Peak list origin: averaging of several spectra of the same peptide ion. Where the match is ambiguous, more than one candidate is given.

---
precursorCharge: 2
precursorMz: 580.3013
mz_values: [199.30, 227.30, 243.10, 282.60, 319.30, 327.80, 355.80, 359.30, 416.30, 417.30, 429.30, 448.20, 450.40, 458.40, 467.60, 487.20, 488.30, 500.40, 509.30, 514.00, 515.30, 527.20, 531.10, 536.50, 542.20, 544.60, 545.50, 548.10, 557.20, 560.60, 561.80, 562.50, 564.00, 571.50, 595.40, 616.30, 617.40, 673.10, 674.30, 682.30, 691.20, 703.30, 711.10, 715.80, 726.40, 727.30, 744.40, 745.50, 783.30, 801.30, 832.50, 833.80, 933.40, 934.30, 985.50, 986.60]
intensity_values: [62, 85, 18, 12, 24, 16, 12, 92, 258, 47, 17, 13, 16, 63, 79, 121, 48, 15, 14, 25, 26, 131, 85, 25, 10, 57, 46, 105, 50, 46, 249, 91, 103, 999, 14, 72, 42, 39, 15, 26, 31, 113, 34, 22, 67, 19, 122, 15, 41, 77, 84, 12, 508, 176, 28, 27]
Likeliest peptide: IITESEAGPSR
Confidence: 99%
Lower-ranked matches: -
Modified residues: none
Chemical formula: C48H82N14O19
Theoretical neutral mass: 1158.5881 Da
Matched intensity: 65%
Protein match: Vacuolar membrane-associated protein iml1 (iml1, O74788)
Residues: 1222-1232
Species: Schizosaccharomyces pombe
Peak identities: 199.30 a2, 227.30 b2, 359.30 y3, 416.30 y4, 417.30 y4 13C, 487.20 y5, 488.30 y5 13C, 571.50 parent-H2O 2+, 616.30 y6, 703.30 y7, 726.40 b7-H2O, 727.30 b7-H2O 13C, 744.40 b7, 745.50 b7 13C, 783.30 b8-H2O, 801.30 b8, 832.50 y8, 933.40 y9, 934.30 y9 13C, 985.50 b10

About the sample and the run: Organism of origin: Schizosaccharomyces pombe. Ions fragmented via CID. Fragment tolerance: 0.5 m/z.